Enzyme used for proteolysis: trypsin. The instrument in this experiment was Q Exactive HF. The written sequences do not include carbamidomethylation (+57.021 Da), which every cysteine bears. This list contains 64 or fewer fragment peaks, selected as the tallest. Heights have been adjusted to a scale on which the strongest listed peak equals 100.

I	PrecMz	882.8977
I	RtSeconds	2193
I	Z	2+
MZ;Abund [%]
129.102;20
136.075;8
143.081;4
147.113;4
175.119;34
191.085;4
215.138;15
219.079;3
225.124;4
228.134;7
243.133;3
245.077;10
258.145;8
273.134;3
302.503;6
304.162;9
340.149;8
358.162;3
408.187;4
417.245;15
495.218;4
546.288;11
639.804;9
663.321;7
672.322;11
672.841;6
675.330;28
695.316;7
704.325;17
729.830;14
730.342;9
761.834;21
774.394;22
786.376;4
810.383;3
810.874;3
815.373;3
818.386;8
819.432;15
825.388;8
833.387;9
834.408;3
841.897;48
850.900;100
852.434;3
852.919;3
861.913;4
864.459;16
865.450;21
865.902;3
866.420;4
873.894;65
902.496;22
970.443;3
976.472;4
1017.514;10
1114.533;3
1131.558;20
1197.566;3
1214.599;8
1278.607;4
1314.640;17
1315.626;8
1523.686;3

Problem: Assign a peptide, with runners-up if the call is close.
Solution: ELDEM[+15.9949]NDKVEELER, confident, 99%

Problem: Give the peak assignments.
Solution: 175.12 y1+, 304.16 y2+, 417.25 y3+, 546.29 y4+, 675.33 y5+, 774.39 y6+, 902.50 y7+, 1017.51 y8+, 1131.56 y9+, 1278.61 y10+, 639.80 y10++, 704.33 y11++, 761.83 y12++, 818.39 y13++, 243.13 b2+, 358.16 b3+, 1114.53 y9-NH3+, 1214.60 y10-CH4SO+, 672.32 y11-CH4SO++, 695.32 y11-H2O++, 786.38 y13-CH4SO++, 225.12 b2-H2O+, 340.15 b3-H2O+, 215.14 a2+, 850.90 precursor-CH4SO++, 873.89 precursor-H2O++, 245.08 int DE

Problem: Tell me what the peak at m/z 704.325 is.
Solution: You are looking at y11++ at m/z 704.325, which corresponds to the last 11 residues (EMNDKVEELER), charge 2+.

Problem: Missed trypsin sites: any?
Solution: The number of missed sites is 1: after K8.

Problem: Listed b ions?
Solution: b2 and b3.